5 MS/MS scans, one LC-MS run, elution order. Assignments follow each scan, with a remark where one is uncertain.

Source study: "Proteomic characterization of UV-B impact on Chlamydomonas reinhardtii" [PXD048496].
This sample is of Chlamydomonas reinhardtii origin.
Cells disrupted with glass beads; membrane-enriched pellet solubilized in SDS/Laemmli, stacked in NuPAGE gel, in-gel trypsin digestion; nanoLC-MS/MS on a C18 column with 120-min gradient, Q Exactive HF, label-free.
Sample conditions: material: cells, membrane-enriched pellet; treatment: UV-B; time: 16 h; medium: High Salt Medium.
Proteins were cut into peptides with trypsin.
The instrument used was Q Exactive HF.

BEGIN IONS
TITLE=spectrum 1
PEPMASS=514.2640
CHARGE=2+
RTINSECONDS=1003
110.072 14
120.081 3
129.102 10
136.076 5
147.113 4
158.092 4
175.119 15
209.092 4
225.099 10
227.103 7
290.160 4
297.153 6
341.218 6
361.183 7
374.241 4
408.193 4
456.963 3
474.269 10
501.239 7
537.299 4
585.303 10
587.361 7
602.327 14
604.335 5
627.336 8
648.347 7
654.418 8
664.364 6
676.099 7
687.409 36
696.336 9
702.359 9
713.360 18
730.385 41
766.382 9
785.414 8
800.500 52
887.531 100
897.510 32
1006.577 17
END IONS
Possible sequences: none found

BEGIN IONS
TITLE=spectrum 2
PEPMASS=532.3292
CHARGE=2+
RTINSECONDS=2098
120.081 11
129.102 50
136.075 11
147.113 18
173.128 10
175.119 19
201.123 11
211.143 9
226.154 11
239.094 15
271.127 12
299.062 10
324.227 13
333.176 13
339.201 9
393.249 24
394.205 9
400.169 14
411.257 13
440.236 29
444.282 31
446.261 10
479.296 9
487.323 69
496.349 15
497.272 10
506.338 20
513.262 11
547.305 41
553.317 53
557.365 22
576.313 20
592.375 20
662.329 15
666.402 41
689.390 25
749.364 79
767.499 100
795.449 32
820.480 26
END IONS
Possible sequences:
1. SQAPLLPLPK [0.40]
Marked peaks: 129.102 -> y1-H2O, 147.113 -> y1, 226.154 -> y2-H2O, 497.272 -> b5, 689.390 -> b7-H2O, 820.480 -> b8

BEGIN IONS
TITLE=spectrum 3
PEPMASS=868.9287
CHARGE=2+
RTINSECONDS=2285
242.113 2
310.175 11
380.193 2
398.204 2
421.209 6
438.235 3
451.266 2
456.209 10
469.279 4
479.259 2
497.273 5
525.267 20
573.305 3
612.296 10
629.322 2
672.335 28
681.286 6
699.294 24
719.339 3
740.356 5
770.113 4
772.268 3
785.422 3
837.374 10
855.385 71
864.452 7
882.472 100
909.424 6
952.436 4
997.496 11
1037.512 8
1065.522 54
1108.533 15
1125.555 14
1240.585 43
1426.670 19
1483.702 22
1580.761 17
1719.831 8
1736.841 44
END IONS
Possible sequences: none found

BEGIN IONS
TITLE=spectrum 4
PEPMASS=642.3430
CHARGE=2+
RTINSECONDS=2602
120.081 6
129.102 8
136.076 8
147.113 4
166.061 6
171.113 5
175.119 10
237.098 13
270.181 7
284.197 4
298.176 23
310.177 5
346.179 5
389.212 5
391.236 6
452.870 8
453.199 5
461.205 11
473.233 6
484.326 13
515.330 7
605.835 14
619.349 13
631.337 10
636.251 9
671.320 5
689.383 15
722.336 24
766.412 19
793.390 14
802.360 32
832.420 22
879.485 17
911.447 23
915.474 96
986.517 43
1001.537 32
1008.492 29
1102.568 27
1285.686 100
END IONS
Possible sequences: none found

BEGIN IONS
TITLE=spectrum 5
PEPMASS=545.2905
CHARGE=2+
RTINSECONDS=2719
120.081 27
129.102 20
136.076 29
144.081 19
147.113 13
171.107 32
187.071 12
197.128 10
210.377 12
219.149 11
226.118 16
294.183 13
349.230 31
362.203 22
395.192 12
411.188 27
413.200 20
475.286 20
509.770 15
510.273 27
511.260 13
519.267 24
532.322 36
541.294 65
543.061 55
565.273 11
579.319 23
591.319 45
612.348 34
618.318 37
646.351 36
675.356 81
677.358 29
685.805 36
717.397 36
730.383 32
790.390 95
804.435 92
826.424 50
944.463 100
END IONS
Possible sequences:
1. IGDPQWVFK [0.60]
Marked peaks: 120.081 -> F immonium, 129.102 -> y1-H2O, 147.113 -> y1, 294.183 -> y2, 511.260 -> b5, 579.319 -> y4, 804.435 -> y6